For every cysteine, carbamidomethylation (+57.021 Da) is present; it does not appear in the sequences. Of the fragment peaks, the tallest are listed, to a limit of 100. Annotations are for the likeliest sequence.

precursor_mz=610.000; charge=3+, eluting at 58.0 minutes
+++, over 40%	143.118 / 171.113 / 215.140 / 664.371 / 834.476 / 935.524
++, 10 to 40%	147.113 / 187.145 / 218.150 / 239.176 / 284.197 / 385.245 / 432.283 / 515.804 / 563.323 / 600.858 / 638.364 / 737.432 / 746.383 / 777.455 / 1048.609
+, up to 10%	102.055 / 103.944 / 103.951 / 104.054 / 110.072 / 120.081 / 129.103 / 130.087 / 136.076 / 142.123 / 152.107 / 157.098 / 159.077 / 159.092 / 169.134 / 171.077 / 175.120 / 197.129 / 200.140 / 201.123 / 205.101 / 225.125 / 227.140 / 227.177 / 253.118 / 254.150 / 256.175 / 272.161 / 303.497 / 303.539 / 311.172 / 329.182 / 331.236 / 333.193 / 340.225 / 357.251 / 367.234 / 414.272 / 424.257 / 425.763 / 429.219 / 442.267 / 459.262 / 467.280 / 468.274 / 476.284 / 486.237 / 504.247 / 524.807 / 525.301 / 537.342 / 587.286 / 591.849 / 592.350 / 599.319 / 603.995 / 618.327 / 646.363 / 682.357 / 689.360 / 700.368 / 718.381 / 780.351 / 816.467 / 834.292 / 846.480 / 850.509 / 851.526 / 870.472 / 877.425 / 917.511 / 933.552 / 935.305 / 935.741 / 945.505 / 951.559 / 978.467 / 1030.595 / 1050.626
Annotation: [(147.11, "y1 +K"), (333.19, "y2 +W"), (618.33, "y5 +GDI"), (689.36, "y6 +A"), (746.38, "y7 +G"), (877.43, "y8 +M"), (978.47, "y9 +T"), (737.43, "b7"), (850.51, "b8 +L"), (425.76, "b8(2+)"), (951.56, "b9 +T"), (476.28, "b9(2+)"), (129.10, "y1-18"), (130.09, "y1-17"), (311.17, "b6-17(2+)"), (933.55, "b9-18"), (467.28, "b9-18(2+)"), (604.00, "precursor-18(3+)"), (104.05, "imm(M)"), (159.09, "imm(W)")]
Candidate peptides: {"[Formyl]-VKPGDLVLTMGAGDIWK": "very low"}
Neutral mass: 1826.978 Da

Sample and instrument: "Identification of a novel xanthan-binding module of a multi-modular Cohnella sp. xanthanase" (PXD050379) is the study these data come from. Sample organism: Cohnella sp. The sample: strain: 56 VKM B-36720; genome: JAZDQE000000000; material: culture supernatant (secretome); extract: in-gel tryptic digest. The peptides come from proteins digested with trypsin. Peptides were fragmented with HCD and the spectra were recorded on Q Exactive HF.